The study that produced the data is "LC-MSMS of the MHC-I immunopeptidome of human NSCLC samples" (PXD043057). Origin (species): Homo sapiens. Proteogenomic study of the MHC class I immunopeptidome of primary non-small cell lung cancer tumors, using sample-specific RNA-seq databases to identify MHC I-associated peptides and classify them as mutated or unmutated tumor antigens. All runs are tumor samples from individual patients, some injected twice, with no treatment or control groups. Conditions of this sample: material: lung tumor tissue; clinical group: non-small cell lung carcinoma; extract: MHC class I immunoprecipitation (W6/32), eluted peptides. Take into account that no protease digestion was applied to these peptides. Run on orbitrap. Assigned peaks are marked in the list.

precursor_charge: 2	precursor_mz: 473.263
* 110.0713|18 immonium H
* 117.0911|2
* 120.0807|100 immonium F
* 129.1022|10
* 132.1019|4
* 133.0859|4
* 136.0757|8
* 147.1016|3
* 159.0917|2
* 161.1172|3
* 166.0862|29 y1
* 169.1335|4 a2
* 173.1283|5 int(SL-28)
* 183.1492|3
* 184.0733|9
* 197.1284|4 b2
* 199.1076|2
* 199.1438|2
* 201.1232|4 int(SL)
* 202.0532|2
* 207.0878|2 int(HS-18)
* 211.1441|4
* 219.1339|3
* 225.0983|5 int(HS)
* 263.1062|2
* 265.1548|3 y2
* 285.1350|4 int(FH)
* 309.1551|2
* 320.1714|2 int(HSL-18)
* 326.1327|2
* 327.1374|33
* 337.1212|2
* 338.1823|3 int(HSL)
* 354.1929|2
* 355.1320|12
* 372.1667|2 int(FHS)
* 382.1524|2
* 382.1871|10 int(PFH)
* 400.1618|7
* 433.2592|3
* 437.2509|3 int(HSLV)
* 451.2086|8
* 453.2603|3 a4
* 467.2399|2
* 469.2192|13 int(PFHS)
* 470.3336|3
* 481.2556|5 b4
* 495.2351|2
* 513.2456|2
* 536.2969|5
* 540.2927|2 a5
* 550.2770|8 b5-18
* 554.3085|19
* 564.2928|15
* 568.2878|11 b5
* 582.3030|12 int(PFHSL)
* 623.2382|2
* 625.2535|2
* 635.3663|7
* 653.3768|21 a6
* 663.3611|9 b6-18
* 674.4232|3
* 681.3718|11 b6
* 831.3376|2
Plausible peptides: {"VPFHSLVF": "fairly confident"}
PTMs: none
Molecular formula: C48H68N10O10
Monoisotopic mass: 944.5120 Da
Bond coverage: 5 of 7
Protein: Methionine--tRNA ligase, cytoplasmic (MARS1, P56192)
Position in protein: 557-564
Taxon: Homo sapiens
Order not shown by the fragments: V1-P2, F3-H4